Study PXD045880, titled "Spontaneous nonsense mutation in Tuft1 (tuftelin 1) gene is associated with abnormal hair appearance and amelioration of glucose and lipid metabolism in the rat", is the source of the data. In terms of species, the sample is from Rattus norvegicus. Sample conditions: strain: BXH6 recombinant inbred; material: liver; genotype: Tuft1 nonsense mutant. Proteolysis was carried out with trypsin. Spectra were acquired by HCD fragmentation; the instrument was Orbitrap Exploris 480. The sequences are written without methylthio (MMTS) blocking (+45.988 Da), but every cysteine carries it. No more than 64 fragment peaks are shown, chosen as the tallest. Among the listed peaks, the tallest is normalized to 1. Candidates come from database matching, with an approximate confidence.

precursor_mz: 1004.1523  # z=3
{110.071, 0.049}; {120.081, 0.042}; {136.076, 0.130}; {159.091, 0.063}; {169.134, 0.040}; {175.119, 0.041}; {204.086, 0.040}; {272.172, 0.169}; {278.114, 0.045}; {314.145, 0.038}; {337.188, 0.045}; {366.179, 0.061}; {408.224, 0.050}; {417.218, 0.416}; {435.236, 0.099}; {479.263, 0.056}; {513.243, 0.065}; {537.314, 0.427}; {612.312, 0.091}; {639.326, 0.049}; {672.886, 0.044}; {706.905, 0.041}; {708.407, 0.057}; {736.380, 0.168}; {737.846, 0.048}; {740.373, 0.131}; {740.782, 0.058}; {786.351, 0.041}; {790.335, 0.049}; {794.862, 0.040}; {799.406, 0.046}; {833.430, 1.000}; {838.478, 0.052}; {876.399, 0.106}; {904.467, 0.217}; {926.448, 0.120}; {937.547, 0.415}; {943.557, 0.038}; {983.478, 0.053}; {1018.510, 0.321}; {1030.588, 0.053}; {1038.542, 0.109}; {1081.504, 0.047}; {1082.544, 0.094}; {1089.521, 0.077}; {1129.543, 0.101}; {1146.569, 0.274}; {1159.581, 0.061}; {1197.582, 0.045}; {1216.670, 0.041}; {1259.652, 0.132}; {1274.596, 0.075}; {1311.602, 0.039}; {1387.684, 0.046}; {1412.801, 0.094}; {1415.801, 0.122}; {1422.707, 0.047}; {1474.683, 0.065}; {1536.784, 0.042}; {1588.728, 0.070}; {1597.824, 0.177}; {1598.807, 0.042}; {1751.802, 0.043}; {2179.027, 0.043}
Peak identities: y1 +R = 175.119, y2 +P = 272.172, y3 +Y = 435.236, y5 +GF = 639.326, y6 +P = 736.380, y7 +P = 833.430, y7++ = 417.218, y8 +A = 904.467, y9 +N = 1018.510, y10 +Q = 1146.569, y11 +L = 1259.652, y12 +Y = 1422.707, y13 +N = 1536.784, b3 +VEH = 366.179, b4 +F = 513.243, b5 +V = 612.312, b6 +Q = 740.373, b7 +W = 926.448, b8 +G = 983.478, b9 +V = 1082.544, b10 +D = 1197.582, b11 +N = 1311.602, b12 +Y = 1474.683, b12++ = 737.846, b13 +N = 1588.728, b13++ = 794.862, b14 +Y = 1751.802, b14++ = 876.399, b18++ = 1089.521, y10-NH3 = 1129.543, b13-NH3++ = 786.351, internal NY = 278.114, internal QNA = 314.145, immonium H = 110.071, immonium F = 120.081, immonium Y = 136.076, immonium W = 159.091
Putative IDs:
  VEHFVQWGVDNYNYLQNAPPGFYPR, 0.99
PTMs: none | Elemental formula: C142H192N36O38 | Monoisotopic mass: 3009.4198 Da | Mass error: +5.1 ppm | Intensity explained: 66% | Bond coverage: 21 of 24 | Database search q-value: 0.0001 | Species: Rattus norvegicus | Measured neutral mass: 3009.435 Da